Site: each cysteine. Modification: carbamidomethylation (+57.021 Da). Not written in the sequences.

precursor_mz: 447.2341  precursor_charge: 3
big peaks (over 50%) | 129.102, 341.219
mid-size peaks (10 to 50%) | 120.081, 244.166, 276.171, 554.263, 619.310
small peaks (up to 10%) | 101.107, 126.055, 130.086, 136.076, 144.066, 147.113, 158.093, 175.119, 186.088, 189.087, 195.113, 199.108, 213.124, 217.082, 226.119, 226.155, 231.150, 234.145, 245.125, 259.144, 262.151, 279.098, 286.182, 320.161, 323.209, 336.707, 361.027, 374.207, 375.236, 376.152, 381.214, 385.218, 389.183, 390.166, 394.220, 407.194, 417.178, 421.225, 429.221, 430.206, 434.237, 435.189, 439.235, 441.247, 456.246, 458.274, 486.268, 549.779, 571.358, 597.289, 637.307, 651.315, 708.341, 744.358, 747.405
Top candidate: none found

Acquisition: Taxonomy: Borreliella burgdorferi. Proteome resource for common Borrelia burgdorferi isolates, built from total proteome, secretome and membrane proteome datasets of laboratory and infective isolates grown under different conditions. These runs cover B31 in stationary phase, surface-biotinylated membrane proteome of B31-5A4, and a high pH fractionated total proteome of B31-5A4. Experimental condition: run type: fraction series; strain: B31-5A4; extract: total proteome, high pH reversed-phase fractionation; fraction: fraction 2.